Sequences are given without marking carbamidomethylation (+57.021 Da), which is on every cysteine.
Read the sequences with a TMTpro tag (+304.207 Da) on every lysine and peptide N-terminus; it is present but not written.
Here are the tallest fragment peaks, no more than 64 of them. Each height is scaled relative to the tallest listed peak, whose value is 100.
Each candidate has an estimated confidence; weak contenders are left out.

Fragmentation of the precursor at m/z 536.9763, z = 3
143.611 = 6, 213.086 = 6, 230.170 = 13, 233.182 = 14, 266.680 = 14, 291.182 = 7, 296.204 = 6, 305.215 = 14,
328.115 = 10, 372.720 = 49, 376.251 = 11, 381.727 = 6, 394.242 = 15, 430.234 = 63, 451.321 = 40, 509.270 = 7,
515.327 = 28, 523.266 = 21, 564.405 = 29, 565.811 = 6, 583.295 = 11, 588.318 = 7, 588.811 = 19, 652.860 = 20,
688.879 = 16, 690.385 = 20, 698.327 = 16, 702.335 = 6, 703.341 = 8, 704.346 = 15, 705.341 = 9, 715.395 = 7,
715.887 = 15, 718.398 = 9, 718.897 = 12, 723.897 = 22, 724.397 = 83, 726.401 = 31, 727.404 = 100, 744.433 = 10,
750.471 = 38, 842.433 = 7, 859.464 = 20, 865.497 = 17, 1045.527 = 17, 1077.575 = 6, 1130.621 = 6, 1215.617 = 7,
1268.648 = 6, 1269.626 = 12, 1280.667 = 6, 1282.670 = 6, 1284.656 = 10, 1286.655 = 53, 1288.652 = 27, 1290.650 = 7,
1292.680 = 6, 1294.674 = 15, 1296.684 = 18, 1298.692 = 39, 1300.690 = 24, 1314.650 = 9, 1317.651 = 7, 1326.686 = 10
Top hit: ARPDDGELK [secure]
Elemental formula: C57[13C]14H119N15[15N]4O22; Precursor mass error: -3.6 ppm; Matched intensity: 43%; Measured neutral mass: 1607.907 Da; Order taken from the database: P3-D4, G6-E7
Assignments: 451.321 -> y(1), 564.405 -> y(2), 750.471 -> y(4), 865.497 -> y(5), 1077.575 -> y(7), 376.251 -> b(1), 266.680 -> b(2)²⁺, 744.433 -> b(4), 372.720 -> b(4)²⁺, 859.464 -> b(5), 430.234 -> b(5)²⁺, 1045.527 -> b(7), 523.266 -> b(7)²⁺, 515.327 -> b(2)-NH3, 727.404 -> b(4)-NH3, 842.433 -> b(5)-NH3, 213.086 -> int. PD, 328.115 -> int. PDD, 305.215 -> intact tag

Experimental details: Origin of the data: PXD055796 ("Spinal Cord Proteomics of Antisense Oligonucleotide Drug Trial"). The specimen is from Homo sapiens. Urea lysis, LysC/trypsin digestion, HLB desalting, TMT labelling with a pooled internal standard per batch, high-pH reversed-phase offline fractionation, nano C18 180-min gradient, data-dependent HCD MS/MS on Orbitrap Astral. Digested with trypsin. Measured on Orbitrap Astral (HCD).